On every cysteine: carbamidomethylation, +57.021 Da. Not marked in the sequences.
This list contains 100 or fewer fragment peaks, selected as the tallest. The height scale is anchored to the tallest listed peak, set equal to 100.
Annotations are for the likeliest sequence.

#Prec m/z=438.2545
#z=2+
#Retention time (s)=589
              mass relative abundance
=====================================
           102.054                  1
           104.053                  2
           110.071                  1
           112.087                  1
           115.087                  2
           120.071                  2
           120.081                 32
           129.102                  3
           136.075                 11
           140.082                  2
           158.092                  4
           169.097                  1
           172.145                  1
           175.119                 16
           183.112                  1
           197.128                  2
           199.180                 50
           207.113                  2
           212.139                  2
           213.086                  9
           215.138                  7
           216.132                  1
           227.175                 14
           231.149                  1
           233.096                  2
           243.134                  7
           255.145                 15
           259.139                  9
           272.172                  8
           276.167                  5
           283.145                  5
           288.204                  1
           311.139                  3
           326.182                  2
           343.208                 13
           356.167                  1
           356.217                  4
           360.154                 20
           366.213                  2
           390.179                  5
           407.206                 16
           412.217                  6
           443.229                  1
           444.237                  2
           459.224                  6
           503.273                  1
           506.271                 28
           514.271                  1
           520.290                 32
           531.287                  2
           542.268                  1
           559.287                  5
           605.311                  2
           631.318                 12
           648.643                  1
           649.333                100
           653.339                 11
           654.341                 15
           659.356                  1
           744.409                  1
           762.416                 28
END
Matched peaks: E immonium at 102.054, M immonium at 104.053, R-NH3 immonium at 112.087, y1-NH3 at 158.092, y1 at 175.119, a2 at 199.180, internal LE-CO at 215.138, b2 at 227.175, internal MT at 233.096, internal LE at 243.134, y2-NH3 at 259.139, y2 at 276.167, b3 at 356.217, y3-NH3 at 390.179, y3 at 407.206, y4 at 520.290, y5-H2O at 631.318, y5 at 649.333, y6-H2O at 744.409, y6 at 762.416
Leading candidate: LLEIMTR (secure)
Modifications: none; Chemical formula: C38H70N10O11S; Mass error: -0.2 ppm; Residues the ladder does not order: none

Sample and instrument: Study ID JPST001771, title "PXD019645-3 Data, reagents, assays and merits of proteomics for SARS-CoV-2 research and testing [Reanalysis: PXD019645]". Cleaved with trypsin. Data were collected on Orbitrap Fusion Lumos.